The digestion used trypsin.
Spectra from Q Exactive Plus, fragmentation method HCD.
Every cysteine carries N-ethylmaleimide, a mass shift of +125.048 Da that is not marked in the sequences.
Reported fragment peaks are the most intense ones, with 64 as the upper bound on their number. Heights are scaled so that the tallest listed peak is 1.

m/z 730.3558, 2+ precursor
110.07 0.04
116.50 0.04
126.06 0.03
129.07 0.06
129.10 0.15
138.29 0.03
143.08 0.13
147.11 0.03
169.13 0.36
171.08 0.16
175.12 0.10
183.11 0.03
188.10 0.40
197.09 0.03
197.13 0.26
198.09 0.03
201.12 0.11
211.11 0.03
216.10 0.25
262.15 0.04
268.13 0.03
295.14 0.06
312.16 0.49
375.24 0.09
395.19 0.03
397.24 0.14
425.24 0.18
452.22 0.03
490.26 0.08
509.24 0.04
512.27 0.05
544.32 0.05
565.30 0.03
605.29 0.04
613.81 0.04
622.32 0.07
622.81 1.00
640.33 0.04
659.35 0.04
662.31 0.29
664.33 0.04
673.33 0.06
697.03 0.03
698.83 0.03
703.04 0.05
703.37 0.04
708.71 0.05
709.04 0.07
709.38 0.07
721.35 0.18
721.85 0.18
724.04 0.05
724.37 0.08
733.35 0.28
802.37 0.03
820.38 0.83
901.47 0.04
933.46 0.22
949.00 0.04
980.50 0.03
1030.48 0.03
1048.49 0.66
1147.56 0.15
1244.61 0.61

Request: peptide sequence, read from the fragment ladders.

The 2+ precursor ion, m/z 730.3558, has neutral mass 1458.697 Da.

y ions read from the C-terminal end; the starting point is water plus a proton (19.018):
y1 175.12: +156.10 = R
y2 262.15: +87.03 = S
y3 375.24: +113.09 = L/I
y4 490.26: +115.02 = D
y5 605.29: +115.03 = D
y6 662.31: +57.02 = G
y7 733.35: +71.04 = A
y8 820.38: +87.03 = S
y9 933.46: +113.08 = L/I
y10 1048.49: +115.03 = D
y11 1147.56: +99.07 = V
y12 1244.61: +97.05 = P
Last y ion to MH+: 215.09 = a gap that fits N + T, or Q + S (order open)

With a proton (1.007) as the starting point, the b ladder from the N-terminus reads:
b2 216.10: +215.09 = a gap that fits N + T, or Q + S (order open)
b(n) 640.33: +424.23 = residues not identified by this step

Combined: <215.09>PVDLSAGDDLSR. These steps give only the mass of each gap. Read L as L or I.

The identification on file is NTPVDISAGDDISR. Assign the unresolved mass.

Gap 215.09 -> NT (215.091)
Total: 1458.695 Da calculated, 1458.697 Da from the precursor.

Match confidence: near certain
Peak identities:
175.12  y1
262.15  y2
375.24  y3
490.26  y4
605.29  y5
662.31  y6
733.35  y7
820.38  y8
933.46  y9
1048.49  y10
1147.56  y11
1244.61  y12
622.81  y12^2
673.33  y13^2
216.10  b2
640.33  b6
802.37  y8-H2O
1030.48  y10-H2O
613.81  y12-H2O^2
664.33  y13-H2O^2
198.09  b2-H2O
295.14  b3-H2O
395.19  b4-NH3
509.24  b5-H2O
622.32  b6-H2O
188.10  a2
721.35  precursor-H2O^2
721.85  precursor-NH3^2
129.07  internal-AG
169.13  internal-PV-CO
183.11  internal-IS-H2O
197.13  internal-PV
201.12  internal-IS
312.16  internal-PVD
425.24  internal-PVDI
512.27  internal-PVDIS